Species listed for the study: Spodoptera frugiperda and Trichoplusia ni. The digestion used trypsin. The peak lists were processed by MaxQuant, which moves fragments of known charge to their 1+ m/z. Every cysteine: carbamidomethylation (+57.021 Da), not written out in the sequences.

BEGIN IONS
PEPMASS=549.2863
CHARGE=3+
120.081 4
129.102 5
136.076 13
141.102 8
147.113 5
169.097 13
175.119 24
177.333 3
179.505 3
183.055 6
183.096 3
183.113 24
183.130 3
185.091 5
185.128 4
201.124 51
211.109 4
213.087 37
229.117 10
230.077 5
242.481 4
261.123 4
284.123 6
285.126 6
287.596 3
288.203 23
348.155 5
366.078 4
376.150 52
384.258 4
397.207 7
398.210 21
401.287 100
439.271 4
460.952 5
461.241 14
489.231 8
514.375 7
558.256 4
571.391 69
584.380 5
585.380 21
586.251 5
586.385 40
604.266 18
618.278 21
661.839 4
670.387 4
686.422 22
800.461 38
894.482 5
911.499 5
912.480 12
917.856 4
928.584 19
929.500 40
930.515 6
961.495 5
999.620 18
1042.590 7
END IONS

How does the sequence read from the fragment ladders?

Precursor m/z 549.2863, charge 3+, neutral mass 1644.837 Da.

y series (read from the C-terminus; start 19.018, water plus a proton):
y1 175.119: +156.101 = R
y2 288.203: +113.084 = L/I
y3 401.287: +113.084 = L/I
y4 514.375: +113.088 = L/I
y5 571.391: +57.016 = G
y6 686.422: +115.031 = D
y7 800.461: +114.039 = N
y8 929.500: +129.039 = E
y9 1042.590: +113.090 = L/I
From the last y ion to the intact peptide (MH+): 603.25 = an unassigned stretch

Series: b; read from: N-terminus; start: a proton (1.007):
b2 229.117: +228.110 = a mass that would fit D + L/I, or E + V, or M + P
b 604.266: +375.149 = an unassigned stretch

What the steps support is {228.110}{375.149}LENDGLLLR; they leave the rest open. Each L may be isoleucine.

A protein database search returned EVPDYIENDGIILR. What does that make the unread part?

228.110 Da is EV, whose residues add up to 228.111.
375.149 Da is PDY, whose residues add up to 375.143.
Its calculated mass is 1644.836 Da, and the precursor gives 1644.837.

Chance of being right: 99%
Labelled peaks:
175.12: y1 +R
288.20: y2 +L
401.29: y3 +I
514.38: y4 +I
571.39: y5 +G
686.42: y6 +D
800.46: y7 +N
929.50: y8 +E
1042.59: y9 +I
229.12: b2 +EV
604.27: b5 +PDY
384.26: y3-NH3
911.50: y8-H2O
912.48: y8-NH3
211.11: b2-H2O
586.25: b5-H2O
201.12: a2
185.09: internal-PD-CO
213.09: internal-PD
230.08: internal-ND
376.15: internal-PDY
489.23: internal-PDYI
618.28: internal-PDYIE
136.08: Imm-Y